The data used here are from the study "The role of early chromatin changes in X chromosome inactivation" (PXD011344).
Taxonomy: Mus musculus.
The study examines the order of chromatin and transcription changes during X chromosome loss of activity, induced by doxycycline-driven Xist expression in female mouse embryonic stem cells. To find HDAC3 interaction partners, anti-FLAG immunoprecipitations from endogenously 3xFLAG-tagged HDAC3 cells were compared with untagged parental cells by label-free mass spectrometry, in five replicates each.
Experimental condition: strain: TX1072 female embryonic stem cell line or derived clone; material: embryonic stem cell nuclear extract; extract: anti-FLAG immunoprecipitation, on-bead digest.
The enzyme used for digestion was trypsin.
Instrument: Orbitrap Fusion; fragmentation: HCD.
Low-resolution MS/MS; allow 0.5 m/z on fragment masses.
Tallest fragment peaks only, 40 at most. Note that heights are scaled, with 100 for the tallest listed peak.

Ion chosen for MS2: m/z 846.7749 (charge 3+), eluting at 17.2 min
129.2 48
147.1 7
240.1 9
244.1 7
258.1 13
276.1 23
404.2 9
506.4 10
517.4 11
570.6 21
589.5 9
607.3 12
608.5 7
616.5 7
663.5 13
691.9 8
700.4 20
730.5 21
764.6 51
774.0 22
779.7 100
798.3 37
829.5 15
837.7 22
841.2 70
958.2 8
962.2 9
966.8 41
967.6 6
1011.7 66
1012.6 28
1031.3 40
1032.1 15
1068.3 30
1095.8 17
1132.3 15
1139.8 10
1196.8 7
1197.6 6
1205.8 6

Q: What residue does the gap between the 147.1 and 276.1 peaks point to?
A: For a gap of 129.0, the match is glutamate (E), with residue mass 129.0.

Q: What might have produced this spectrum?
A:
1. SDFKEYEKEQDKPANLVLKEK	0.99

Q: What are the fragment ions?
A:
129.2	y1-18
147.1	y1
258.1	y2-18
276.1	y2
404.2	y3
506.4	y9^2
517.4	y4
570.6	y10^2
607.3	b5
616.5	y5
700.4	b11^2
730.5	y18^3
764.6	b12^2
779.7	y19^3
798.3	b20^3
841.2	precursor-18^3
962.2	b16^2
966.8	y16^2
1011.7	y9
1012.6	y9 M+1
1031.3	y17^2
1068.3	b18^2
1132.3	b19^2
1139.8	y10
1196.8	b20^2

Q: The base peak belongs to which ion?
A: The peak at m/z 779.7 is assigned to y19^3, which represents the last 19 residues (FKEYEKEQDKPANLVLKEK), charge 3+.